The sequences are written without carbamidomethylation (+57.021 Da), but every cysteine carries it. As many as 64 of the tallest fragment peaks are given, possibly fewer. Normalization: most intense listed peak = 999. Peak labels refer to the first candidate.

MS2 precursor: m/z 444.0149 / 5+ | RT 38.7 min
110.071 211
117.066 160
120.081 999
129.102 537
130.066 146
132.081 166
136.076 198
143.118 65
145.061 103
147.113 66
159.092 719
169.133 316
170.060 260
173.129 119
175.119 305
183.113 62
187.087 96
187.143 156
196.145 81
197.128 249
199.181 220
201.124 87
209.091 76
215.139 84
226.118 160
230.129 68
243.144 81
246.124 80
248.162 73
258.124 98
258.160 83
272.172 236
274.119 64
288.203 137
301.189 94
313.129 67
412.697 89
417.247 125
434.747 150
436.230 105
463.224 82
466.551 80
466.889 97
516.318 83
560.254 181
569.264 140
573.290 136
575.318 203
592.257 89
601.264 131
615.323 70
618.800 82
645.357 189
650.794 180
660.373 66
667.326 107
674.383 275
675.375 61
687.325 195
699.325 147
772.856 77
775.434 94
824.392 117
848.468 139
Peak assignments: 175.119 = y1; 436.230 = y3; 573.290 = y4; 687.325 = y5; 824.392 = y6; 412.697 = y6++; 463.224 = y7++; 601.264 = y9++; 650.794 = y10++; 699.325 = y11++; 466.551 = y11+++; 772.856 = y12++; 145.061 = b2; 569.264 = y9-CH4SO++; 592.257 = y9-H2O++; 618.800 = y10-CH4SO++; 667.326 = y11-CH4SO++; 313.129 = b3-H2O; 117.066 = a2; 110.071 = imm H; 120.081 = imm F; 159.092 = imm W; 466.889 = y11+++ isotope
Peptide call: GSWVNKFPVEM(+15.99)THNHNFR
Confidence: 99%
Calculated monoisotopic mass: 2215.0381 Da
Intensity explained: 43%
Taxon: Homo sapiens
Precursor neutral mass: 2215.038 Da
Order taken from the database: G1-S2, W3-K6, E10-M11, N16-F17

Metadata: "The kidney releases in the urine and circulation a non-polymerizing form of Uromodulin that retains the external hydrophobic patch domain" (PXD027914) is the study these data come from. Taxonomy: Homo sapiens. Sample conditions: material: urine; method: Orbitrap Exploris 480, FAIMS 3 compensation voltages, 180 min gradient. Proteins were subjected to digestion with trypsin. Fragmentation was done with HCD.